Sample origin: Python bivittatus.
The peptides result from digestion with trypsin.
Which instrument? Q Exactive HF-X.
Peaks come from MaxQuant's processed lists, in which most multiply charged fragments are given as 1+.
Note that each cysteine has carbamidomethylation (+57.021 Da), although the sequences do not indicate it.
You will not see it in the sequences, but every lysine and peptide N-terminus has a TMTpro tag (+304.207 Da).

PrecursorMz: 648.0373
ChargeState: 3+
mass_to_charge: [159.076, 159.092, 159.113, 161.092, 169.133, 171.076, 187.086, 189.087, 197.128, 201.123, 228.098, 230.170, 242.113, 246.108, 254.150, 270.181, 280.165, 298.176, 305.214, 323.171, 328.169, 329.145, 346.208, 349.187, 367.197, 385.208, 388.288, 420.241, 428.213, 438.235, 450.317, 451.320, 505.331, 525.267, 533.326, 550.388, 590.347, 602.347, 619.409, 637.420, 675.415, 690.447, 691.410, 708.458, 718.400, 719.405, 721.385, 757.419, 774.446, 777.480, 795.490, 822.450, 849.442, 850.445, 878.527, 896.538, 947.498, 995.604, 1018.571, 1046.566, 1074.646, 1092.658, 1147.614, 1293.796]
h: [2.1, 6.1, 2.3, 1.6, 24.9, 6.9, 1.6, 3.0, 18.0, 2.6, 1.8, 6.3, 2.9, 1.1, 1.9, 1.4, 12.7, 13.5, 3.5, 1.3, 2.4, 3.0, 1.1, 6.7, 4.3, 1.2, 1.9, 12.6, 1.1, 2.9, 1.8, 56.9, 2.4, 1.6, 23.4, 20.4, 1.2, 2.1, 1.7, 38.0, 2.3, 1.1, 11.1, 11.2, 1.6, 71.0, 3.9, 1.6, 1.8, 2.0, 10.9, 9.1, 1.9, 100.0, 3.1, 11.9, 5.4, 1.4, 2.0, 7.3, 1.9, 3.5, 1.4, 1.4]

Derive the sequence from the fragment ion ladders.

The neutral mass is 1941.090 Da for the 3+ precursor at m/z 648.0373.

y series (read from the C-terminus; start 19.018, water plus a proton):
y1 451.320: +432.302 = K(+304.21)
y2 550.388: +99.068 = V
y3 637.420: +87.032 = S
y4 708.458: +71.038 = A
y5 795.490: +87.032 = S
y6 896.538: +101.048 = T
y7 995.604: +99.066 = V
y8 1092.658: +97.054 = P
From the final y ion to the whole peptide (MH+): 849.44 = an unassigned stretch

b ladder, read from the N-terminal end, beginning with a proton (1.007):
b1 420.241: +419.234 = D with the terminal +304.21
b2 533.326: +113.085 = L/I
b3 719.405: +186.079 = W
b4 850.445: +131.040 = M
b5 947.498: +97.053 = P
b6 1046.566: +99.068 = V
b7 1147.614: +101.048 = T

matched_peptide = DLWMPVTSASVK; calculated_mass = 1941.089 Da. The mass differences alone cannot distinguish L from I.

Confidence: very high, 99%
Assigned peaks: 451.320 y1; 550.388 y2; 637.420 y3; 708.458 y4; 795.490 y5; 896.538 y6; 995.604 y7; 1092.658 y8; 420.241 b1; 533.326 b2; 719.405 b3; 850.445 b4; 947.498 b5; 1046.566 b6; 1147.614 b7; 619.409 y3-H2O; 690.447 y4-H2O; 777.480 y5-H2O; 878.527 y6-H2O; 1074.646 y8-H2O; 505.331 a2; 691.410 a3; 822.450 a4; 1018.571 a6; 159.076 SA internal; 161.092 TS-CO internal; 169.133 PV-CO internal; 171.076 TS-H2O internal; 189.087 TS internal; 197.128 PV internal; 201.123 VT internal; 228.098 SAS-H2O internal; 246.108 SAS internal; 280.165 PVT-H2O internal; 298.176 PVT internal; 328.169 MPV internal; 385.208 PVTS internal; 159.092 imm. W; 305.214 tag ion